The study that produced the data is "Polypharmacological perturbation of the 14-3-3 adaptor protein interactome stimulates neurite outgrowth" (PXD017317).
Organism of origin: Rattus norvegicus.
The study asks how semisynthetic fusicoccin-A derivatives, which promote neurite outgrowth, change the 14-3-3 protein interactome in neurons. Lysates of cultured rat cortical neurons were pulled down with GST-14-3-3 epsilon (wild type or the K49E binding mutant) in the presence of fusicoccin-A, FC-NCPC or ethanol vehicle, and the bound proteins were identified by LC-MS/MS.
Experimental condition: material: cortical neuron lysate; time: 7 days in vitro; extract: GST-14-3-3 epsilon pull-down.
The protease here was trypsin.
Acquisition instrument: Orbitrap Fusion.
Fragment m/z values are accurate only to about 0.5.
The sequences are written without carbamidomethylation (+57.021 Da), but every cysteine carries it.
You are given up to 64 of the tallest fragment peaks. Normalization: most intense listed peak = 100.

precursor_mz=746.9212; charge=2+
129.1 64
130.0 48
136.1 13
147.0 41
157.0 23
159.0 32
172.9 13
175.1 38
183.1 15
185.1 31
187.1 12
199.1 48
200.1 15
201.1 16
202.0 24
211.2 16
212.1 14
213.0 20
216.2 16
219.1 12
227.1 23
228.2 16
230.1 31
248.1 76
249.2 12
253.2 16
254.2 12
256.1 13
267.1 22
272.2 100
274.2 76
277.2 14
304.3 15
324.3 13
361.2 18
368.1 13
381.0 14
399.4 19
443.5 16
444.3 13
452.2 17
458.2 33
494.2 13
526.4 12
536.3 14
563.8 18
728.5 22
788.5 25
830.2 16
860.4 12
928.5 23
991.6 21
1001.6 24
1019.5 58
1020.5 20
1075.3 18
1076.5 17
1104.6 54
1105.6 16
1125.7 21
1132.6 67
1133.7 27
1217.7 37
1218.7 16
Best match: LREFLEGSSLITK, near certain, 99%
Modifications: none
Molecular formula: C67H113N17O21
Theoretical neutral mass: 1491.8297 Da
Precursor error: -1.2 ppm
Intensity explained: 28%
Bond coverage: 6 of 12
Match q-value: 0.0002
Protein: SLIT-ROBO Rho GTPase-activating protein 1 (Srgap1, F1M287)
Protein's organism: Rattus norvegicus
Peak identities:
147.0	y1
248.1	y2
361.2	y3
399.4	b3
788.5	b6
1019.5	b9
1132.6	b10
129.1	y1-H2O
230.1	y2-H2O
253.2	b2-NH3
1020.5	b9 iso1
1133.7	b10 iso1